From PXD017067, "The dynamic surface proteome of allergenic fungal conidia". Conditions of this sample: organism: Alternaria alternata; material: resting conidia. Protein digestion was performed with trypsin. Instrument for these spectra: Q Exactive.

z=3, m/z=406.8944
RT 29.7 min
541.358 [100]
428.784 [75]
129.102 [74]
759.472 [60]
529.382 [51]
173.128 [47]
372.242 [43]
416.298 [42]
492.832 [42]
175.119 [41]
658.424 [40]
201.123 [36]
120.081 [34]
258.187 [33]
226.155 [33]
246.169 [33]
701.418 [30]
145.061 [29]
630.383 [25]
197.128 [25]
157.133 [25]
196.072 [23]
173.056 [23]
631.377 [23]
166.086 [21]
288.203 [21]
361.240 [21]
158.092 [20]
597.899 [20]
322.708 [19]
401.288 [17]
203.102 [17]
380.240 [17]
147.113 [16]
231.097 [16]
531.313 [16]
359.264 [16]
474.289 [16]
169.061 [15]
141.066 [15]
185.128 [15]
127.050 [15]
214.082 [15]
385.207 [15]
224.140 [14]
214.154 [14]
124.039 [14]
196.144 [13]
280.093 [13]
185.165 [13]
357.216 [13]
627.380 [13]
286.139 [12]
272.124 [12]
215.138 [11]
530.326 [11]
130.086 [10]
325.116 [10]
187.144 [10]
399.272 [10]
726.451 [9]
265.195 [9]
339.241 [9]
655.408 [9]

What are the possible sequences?
1. DGSSLTEILRK, 99%

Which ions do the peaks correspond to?
129.102: y1-H2O; 759.472: y6; 529.382: y4; 416.298: y3; 658.424: y5; 145.061: a2; 173.056: b2; 380.240: y6++; 147.113: y1; 130.086: y1-NH3; 399.272: y3-NH3; 265.195: y4++

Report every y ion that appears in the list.
y1, y3, y4, y5 and y6.

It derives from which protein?
ferroxidase (AA0117_g9637, A0A177E0S7, Alternaria alternata), residues 176 to 186.

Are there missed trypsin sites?
1, namely after R10.

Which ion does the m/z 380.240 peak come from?
The ion at m/z 380.240 is y6++, corresponding to the last 6 residues (TEILRK), charge 2+.